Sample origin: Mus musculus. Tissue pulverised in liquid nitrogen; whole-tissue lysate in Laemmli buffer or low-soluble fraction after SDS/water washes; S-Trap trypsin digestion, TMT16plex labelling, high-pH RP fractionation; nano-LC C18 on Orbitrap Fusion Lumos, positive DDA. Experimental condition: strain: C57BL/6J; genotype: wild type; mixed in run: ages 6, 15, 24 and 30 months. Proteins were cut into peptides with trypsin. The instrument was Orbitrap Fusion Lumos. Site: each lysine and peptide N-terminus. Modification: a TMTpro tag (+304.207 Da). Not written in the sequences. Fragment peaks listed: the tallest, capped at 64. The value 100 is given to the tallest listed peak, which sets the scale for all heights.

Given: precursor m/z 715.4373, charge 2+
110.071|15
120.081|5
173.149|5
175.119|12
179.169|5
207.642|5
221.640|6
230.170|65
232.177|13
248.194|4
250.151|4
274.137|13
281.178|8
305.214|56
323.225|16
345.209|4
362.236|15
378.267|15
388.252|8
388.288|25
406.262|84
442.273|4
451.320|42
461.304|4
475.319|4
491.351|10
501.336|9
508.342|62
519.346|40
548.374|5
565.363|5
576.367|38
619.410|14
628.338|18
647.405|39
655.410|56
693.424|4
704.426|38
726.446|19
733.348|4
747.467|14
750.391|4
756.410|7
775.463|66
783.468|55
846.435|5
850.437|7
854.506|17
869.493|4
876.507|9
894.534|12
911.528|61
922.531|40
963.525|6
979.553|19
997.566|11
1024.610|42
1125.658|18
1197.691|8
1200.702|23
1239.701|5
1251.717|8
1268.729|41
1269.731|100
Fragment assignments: y1 = 451.320, y2 = 508.342, y3 = 655.410, y4 = 726.446, y5 = 783.468, y6 = 854.506, y7 = 911.528, y8 = 1024.610, b1 = 406.262, b2 = 519.346, b3 = 576.367, b4 = 647.405, b5 = 704.426, b6 = 775.463, b7 = 922.531, b8 = 979.553, b2-H2O = 501.336, a1 = 378.267, a2 = 491.351, a3 = 548.374, a4 = 619.410, a6 = 747.467, a7 = 894.534, immonium F = 120.081, whole tag = 305.214
Best match: TLGAGAFGK
Assignment confidence: high, 99%
Also possible: none close
Modifications: only the fixed ones | Calculated mass: 1428.8586 Da | Matched intensity: 62% | Backbone bonds with an ion: 8 of 8 | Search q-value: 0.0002 | Neutral mass: 1428.860 Da | Order taken from the database: none